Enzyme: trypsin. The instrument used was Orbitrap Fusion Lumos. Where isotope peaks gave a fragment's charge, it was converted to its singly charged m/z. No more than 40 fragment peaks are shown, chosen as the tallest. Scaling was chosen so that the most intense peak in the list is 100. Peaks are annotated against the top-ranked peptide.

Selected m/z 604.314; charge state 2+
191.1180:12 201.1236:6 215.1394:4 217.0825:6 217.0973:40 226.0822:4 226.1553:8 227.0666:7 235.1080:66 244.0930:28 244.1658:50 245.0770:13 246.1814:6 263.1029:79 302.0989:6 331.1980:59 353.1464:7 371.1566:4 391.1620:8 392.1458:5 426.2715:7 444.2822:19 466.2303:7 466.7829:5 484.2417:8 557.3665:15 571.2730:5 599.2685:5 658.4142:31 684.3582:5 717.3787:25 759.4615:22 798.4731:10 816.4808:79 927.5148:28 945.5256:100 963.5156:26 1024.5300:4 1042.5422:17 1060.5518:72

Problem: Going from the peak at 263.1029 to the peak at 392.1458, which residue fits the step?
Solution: That is a gap of 129.0429, so it matches glutamate (E) (residue mass 129.0426).

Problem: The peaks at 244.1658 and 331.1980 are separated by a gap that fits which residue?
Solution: Gap 87.0322: serine (S), residue mass 87.0320.

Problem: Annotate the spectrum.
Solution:
* 945.53 = y_9
* 816.48 = y_8
* 263.10 = b_2
* 1060.55 = y_10
* 235.11 = a_2
* 331.20 = y_3
* 244.17 = y_2
* 658.41 = y_6
* 927.51 = y_9-H2O
* 759.46 = y_7
* 444.28 = y_4
* 1042.54 = y_10-H2O
* 557.37 = y_5
* 245.08 = internal DE
* 798.47 = y_8-H2O
* 226.16 = y_2-H2O
* 227.07 = internal DE-H2O
* 426.27 = y_4-H2O
* 302.10 = internal DEG
* 201.12 = internal LS
* 217.08 = internal DE-CO
* 392.15 = b_3
* 215.14 = internal TL

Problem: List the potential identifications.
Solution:
  FDEGTTLLSPK, 99%

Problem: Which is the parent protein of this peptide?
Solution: DNA-directed RNA polymerase II subunit RPB1 (RPO21, P04050), residues 591 to 601.

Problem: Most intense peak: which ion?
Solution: Ion: y_9. m/z: 945.5256. Corresponds to the last 9 residues (EGTTLLSPK), charge 1+.

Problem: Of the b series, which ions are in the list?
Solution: b2 and b3.